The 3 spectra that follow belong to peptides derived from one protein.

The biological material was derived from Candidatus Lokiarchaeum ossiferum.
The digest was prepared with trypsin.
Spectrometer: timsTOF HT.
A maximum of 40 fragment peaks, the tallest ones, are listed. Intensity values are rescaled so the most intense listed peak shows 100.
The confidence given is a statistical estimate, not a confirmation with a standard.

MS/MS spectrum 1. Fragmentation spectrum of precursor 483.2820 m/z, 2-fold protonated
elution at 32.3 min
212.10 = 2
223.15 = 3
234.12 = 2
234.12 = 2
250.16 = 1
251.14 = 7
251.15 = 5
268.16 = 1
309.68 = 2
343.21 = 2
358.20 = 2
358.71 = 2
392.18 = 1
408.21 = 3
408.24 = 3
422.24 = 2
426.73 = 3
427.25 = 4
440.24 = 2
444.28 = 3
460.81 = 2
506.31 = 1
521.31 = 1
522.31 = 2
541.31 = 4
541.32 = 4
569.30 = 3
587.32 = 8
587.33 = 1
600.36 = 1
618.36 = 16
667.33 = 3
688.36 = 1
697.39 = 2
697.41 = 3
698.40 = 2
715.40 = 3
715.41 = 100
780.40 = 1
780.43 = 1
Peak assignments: 521.31 [y5] | 618.36 [y6 +P] | 715.41 [y7 +P] | 251.15 [b2 +LH] | 427.25 [b4-H2O] | 223.15 [a2] | 422.24 [internal-PPIGG]
Top candidate: LHPPIGGFK, 99%

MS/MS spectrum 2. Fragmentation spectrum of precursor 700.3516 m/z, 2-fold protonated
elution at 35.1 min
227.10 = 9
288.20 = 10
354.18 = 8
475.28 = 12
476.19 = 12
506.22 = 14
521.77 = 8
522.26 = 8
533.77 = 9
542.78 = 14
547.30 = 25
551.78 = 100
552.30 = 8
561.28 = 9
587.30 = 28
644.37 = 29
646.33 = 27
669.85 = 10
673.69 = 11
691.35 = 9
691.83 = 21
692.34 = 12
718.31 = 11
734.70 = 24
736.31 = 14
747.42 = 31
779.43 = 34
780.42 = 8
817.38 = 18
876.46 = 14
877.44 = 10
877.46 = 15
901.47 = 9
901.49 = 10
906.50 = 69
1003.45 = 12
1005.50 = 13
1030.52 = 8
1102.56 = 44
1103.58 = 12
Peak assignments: 547.30 [y4] | 747.42 [y6 +TV] | 876.46 [y7 +E] | 1005.50 [y8 +E] | 1102.56 [y9 +P] | 551.78 [y9++] | 587.30 [y10++ +A] | 227.10 [b2 +EP] | 542.78 [y9-H2O++] | 506.22 [b5-H2O] | 736.31 [b7-H2O] | 691.35 [parent-H2O++] | 691.83 [parent-NH3++] | 877.46 [y7 isotope]
Top candidate: EPAPEETVC(+57.02)VIR, 99%

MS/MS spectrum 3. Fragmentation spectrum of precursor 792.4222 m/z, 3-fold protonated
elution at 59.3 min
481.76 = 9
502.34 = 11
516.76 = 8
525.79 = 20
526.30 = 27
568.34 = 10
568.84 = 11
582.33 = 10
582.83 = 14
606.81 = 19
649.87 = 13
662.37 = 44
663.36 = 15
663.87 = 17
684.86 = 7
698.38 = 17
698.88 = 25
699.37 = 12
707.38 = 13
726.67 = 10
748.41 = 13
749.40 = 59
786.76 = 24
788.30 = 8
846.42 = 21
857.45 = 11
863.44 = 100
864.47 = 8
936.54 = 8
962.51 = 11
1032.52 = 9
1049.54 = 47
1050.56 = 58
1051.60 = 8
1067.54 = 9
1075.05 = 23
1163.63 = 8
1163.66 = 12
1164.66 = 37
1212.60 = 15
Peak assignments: 502.34 [y4] | 662.37 [y5 +C(+57.02)] | 749.40 [y6 +S] | 863.44 [y7 +N] | 962.51 [y8 +V] | 481.76 [y8++] | 1049.54 [y9 +S] | 1212.60 [y10 +Y] | 606.81 [y10++] | 1075.05 [y18++] | 936.54 [b8] | 525.79 [b9++ +N] | 1163.66 [b10 +L] | 582.33 [b10++] | 663.87 [b11++ +Y] | 707.38 [b12++ +S] | 857.45 [b15++ +VNS] | 846.42 [y7-NH3] | 1032.52 [y9-NH3] | 516.76 [y9-NH3++] | 698.38 [b12-H2O++] | 748.41 [b13-NH3++] | 786.76 [parent-NH3+++] | 582.83 [b10++ isotope] | 698.88 [b12-H2O++ isotope]
Top candidate: ILNTLHLMNLYSVNSC(+57.02)TLLR, 99%

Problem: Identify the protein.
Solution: Large ribosomal subunit protein uL30 (rpl30, A0ABY6HWQ2).

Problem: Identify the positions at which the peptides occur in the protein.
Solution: EPAPEETVCVIR (22-33), ILNTLHLMNLYSVNSCTLLR (44-63), LHPPIGGFK (145-153).

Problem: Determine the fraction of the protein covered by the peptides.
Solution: The peptides cover 41 of the 181 residues, i.e. 23%.